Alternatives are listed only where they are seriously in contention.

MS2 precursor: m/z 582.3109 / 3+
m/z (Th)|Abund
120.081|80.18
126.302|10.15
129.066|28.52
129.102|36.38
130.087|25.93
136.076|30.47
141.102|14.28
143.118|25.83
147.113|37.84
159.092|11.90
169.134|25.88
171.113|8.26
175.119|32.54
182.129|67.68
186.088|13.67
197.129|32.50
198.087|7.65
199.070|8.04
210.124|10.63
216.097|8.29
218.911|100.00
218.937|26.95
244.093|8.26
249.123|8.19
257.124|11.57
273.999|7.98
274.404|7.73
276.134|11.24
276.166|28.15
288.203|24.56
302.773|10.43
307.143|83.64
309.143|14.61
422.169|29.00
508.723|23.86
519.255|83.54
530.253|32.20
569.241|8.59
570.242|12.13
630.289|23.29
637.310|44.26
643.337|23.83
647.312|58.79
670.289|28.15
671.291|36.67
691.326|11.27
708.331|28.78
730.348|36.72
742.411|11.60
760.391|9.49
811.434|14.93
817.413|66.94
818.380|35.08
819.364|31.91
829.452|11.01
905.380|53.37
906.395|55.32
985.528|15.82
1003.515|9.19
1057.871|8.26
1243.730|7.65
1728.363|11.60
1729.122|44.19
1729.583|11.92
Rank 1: ATK[Carbamidomethyl]GDIVSVGLQGGETR (prob. 0.75) / [Carbamidomethyl]-ATKGDIVSVGLQGGETR (prob. 0.10) / anything else (prob. 0.15)
These differ only in where the modification sits.
Assigned peaks for the first candidate:
175.119  y1+
244.093  internal GGE
276.166  y2+
519.255  y5+
530.253  b5+
630.289  y6-NH3+
643.337  b6+
647.312  y6+
742.411  b7+
760.391  y7+
811.434  b8-H2O+
817.413  y8+
829.452  b8+
985.528  b10+
1003.515  y10+

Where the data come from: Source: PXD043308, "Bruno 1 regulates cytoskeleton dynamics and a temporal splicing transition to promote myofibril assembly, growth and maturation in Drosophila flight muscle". Derived from Drosophila melanogaster. Conditions of this sample: material: flight muscle. The protease here was trypsin. Instrument: Q Exactive HF, HCD.